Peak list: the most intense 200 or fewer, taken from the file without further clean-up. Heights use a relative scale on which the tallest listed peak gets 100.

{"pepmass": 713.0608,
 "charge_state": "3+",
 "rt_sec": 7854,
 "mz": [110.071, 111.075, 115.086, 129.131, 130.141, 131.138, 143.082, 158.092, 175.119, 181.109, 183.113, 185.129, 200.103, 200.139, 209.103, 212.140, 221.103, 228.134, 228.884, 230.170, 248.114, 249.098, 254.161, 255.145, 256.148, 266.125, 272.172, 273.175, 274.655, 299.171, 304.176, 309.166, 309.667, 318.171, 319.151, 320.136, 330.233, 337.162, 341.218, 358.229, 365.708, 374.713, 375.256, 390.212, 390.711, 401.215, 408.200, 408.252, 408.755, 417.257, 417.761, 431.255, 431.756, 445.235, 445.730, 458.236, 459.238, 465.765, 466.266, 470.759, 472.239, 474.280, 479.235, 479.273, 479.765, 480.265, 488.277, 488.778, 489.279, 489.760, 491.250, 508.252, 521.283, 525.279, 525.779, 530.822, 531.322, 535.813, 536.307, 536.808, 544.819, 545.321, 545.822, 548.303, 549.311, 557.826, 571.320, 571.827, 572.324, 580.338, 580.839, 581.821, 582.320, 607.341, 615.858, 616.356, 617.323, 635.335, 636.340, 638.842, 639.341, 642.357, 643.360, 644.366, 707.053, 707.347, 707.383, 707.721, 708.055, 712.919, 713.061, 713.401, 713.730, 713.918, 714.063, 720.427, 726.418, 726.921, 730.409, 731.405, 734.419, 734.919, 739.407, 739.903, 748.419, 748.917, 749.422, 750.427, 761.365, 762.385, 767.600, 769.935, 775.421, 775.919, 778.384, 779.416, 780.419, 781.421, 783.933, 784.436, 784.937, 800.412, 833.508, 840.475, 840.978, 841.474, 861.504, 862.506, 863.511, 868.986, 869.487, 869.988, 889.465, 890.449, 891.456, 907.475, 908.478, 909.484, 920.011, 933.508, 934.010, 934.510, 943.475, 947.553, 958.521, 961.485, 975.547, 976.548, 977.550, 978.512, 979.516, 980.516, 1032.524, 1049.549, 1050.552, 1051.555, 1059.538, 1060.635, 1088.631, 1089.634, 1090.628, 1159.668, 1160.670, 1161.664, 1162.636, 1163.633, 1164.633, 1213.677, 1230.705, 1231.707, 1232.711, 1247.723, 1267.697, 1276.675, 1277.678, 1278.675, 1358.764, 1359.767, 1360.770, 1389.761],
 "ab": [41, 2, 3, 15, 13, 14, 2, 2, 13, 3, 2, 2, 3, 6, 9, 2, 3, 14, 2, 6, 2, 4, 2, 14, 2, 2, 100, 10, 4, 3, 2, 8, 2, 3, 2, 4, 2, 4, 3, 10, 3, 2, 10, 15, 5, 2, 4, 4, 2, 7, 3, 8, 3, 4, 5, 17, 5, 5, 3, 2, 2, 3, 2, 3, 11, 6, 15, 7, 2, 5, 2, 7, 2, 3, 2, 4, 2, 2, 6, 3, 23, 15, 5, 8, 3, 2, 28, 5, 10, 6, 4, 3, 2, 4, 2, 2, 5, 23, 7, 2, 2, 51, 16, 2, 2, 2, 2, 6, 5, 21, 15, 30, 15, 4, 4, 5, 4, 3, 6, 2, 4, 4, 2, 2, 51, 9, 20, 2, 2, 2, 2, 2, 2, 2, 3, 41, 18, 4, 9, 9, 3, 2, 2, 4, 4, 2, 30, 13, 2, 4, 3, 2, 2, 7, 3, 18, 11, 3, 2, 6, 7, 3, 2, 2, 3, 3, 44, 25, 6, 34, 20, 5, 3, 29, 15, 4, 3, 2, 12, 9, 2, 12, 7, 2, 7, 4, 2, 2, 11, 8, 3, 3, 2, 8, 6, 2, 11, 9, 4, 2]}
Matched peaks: 175.12 y1, 272.17 y2, 401.22 y3, 458.24 y4, 571.32 y5, 642.36 y6, 779.42 y7, 390.21 y7++, 907.48 y8, 978.51 y9, 489.76 y9++, 1049.55 y10, 525.28 y10++, 1162.64 y11, 581.82 y11++, 1276.68 y12, 638.84 y12++, 1389.76 y13, 358.23 b1, 548.30 b2, 635.34 b3, 748.42 b4, 861.50 b5, 975.55 b6, 1088.63 b7, 1159.67 b8, 1230.71 b9, 1358.76 b10, 783.93 b12++, 840.48 b13++, 868.99 b14++, 933.51 b15++, 158.09 y1-NH3, 254.16 y2-H2O, 255.15 y2-NH3, 762.39 y7-NH3, 889.47 y8-H2O, 890.45 y8-NH3, 445.24 y8-H2O++, 445.73 y8-NH3++, 961.49 y9-NH3, 1032.52 y10-NH3, 617.32 b3-H2O, 730.41 b4-H2O, 958.52 b6-NH3, 1213.68 b9-NH3, 739.41 b11-H2O++, 739.90 b11-NH3++, 775.42 b12-NH3++, 330.23 a1, 607.34 a3, 720.43 a4, 833.51 a5, 947.55 a6, 1060.64 a7, 707.05 precursor-H2O+++, 713.06 precursor+++, 115.09 int(AA-CO), 143.08 int(AA), 181.11 int(HA-CO), 185.13 int(LA), 200.10 int(AQ), 200.14 int(LN-CO), 209.10 int(HA), 228.13 int(LN), 266.13 int(QH), 299.17 int(NLA), 337.16 int(AQH), 341.22 int(LLN), 408.20 int(AAQH), 110.07 imm(H), 230.17 tag ion, 129.13 reporter ion, 130.14 reporter ion, 131.14 reporter ion, 111.08 imm(H) isotope, 256.15 y2-NH3 isotope, 273.18 y2 isotope, 390.71 y7++ isotope, 459.24 y4 isotope, 525.78 y10++ isotope, 549.31 b2 isotope, 572.32 y5 isotope, 582.32 y11++ isotope, 636.34 b3 isotope, 639.34 y12++ isotope, 643.36 y6 isotope, 644.37 y6 2nd isotope, 707.38 precursor-H2O+++ isotope, 713.40 precursor+++ isotope, 713.73 precursor+++ 2nd isotope, 714.06 precursor+++ 3rd isotope, 731.41 b4-H2O isotope, 749.42 b4 isotope, 750.43 b4 2nd isotope, 775.92 b12-NH3++ isotope, 780.42 y7 isotope, 781.42 y7 2nd isotope, 784.44 b12++ isotope, 784.94 b12++ 2nd isotope, 840.98 b13++ isotope, 841.47 b13++ 2nd isotope, 862.51 b5 isotope, 863.51 b5 2nd isotope, 869.49 b14++ isotope, 869.99 b14++ 2nd isotope, 891.46 y8-NH3 isotope, 908.48 y8 isotope, 909.48 y8 2nd isotope, 934.01 b15++ isotope, 934.51 b15++ 2nd isotope, 976.55 b6 isotope, 977.55 b6 2nd isotope, 979.52 y9 isotope, 980.52 y9 2nd isotope, 1050.55 y10 isotope, 1051.56 y10 2nd isotope, 1089.63 b7 isotope, 1090.63 b7 2nd isotope, 1160.67 b8 isotope, 1161.66 b8 2nd isotope, 1163.63 y11 isotope, 1164.63 y11 2nd isotope, 1231.71 b9 isotope, 1232.71 b9 2nd isotope, 1277.68 y12 isotope, 1278.68 y12 2nd isotope, 1359.77 b10 isotope, 1360.77 b10 2nd isotope
Possible peptides:
1. (tmt)-QW(kyn)SLLNLAAQHALGEPR - 0.90
PTMs: a TMT 6/10/11-plex tag on the N-terminus and oxidation to kynurenine on W2
Chemical formula: C92[13C]4H154N27[15N]O27
Intensity explained: 79%
Precursor neutral mass: 2136.161 Da
Residues the ladder does not order: none

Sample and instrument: The biological source of the sample is Lacticaseibacillus rhamnosus. Sample details: strain: BS-Pro-8 (KCTC 15876BP); material: bacterial vesicles (extracellular vesicles and cell-derived vesicles, pooled); method: TMT 6-plex, nano-LC C18, Orbitrap Exploris 480; tmt channels: extracellular vesicles and cell-derived vesicles. The enzyme used for digestion was trypsin. Which fragmentation method? HCD.